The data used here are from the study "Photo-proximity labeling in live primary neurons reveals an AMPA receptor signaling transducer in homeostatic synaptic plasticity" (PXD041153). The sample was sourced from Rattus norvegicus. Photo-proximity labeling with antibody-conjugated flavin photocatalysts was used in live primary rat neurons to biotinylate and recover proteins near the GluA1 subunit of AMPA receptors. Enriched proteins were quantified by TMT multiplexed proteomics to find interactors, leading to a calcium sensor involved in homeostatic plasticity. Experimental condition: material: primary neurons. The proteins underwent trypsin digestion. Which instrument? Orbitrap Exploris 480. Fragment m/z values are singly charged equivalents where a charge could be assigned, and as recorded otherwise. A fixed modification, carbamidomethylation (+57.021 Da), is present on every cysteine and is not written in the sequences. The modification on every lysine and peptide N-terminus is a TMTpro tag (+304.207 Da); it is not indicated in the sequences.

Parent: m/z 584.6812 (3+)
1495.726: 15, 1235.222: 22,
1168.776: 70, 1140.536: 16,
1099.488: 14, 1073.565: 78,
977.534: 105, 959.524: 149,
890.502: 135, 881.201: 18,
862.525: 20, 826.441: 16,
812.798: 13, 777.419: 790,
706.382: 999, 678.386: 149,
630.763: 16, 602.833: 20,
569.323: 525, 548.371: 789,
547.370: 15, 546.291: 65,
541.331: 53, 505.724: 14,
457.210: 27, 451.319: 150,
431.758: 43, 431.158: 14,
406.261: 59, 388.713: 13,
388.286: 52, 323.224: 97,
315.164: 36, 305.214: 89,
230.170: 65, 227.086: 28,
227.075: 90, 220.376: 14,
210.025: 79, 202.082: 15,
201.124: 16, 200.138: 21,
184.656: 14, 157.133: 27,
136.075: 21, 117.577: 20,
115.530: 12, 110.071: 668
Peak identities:
- 110.071: immonium H
- 136.075: immonium Y
- 201.124: int. LS
- 202.082: int. SN
- 305.214: whole tag
- 315.164: int. LSN
- 406.261: b1
- 451.319: y1
- 541.331: a2
- 546.291: b7++
- 548.371: y2
- 569.323: b2
- 602.833: b8++
- 678.386: a3
- 706.382: b3
- 777.419: b4
- 862.525: y5
- 890.502: b5
- 959.524: b6-H2O
- 977.534: b6
- 1073.565: b7-H2O
Candidate: TYHALSNLPK [0.99]
Molecular formula: C68[13C]14H132N16[15N]4O21
Calculated monoisotopic mass: 1751.0227 Da
Precursor error: -0.5 ppm
Matched intensity: 85%
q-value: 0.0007
Neutral mass: 1751.022 Da
Stretches of unproven order: none